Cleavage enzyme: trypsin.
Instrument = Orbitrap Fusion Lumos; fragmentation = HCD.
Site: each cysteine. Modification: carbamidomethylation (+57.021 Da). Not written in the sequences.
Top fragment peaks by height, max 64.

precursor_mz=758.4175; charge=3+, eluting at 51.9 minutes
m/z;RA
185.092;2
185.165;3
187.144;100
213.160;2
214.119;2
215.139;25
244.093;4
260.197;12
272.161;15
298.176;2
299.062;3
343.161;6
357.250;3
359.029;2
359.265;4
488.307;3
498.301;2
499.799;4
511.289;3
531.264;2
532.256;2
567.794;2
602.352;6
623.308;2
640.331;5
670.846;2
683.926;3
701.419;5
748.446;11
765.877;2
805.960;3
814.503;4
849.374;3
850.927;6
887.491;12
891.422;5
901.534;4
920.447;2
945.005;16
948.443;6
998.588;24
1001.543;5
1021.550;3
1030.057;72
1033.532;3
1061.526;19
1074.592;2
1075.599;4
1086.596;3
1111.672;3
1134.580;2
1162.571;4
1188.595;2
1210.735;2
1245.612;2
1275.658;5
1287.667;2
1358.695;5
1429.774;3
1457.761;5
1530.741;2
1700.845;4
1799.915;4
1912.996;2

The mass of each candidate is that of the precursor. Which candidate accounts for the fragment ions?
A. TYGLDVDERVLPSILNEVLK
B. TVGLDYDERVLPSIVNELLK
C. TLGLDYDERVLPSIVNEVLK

Candidate C. Matched b and y fragment ions: 6 for A, 4 for B and 24 for C.

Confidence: 0.99
Annotation: 187.144 -> a2, 1030.057 -> y18 2+, 215.139 -> b2, 998.588 -> y9, 945.005 -> y16 2+, 272.161 -> b3, 260.197 -> y2, 887.491 -> y15 2+, 748.446 -> y13 2+, 343.161 -> int VNE, 602.352 -> y5, 1001.543 -> y17 2+, 701.419 -> y6, 1275.658 -> b11, 640.331 -> int PSIVNE, 499.799 -> y9 2+, 359.265 -> y3, 814.503 -> y7, 901.534 -> y8, 244.093 -> int NE, 1162.571 -> b10, 805.960 -> y14 2+, 683.926 -> y12 2+, 1111.672 -> y10, 511.289 -> int PSIVN, 1021.550 -> y18-NH3 2+, 185.165 -> int VL-CO, 1086.596 -> y19 2+, 488.307 -> y4, 213.160 -> int VL, 1134.580 -> a10, 1210.735 -> y11, 185.092 -> int PS, 532.256 -> b9 2+, 298.176 -> int LPS, 498.301 -> int ERVL, 214.119 -> int VN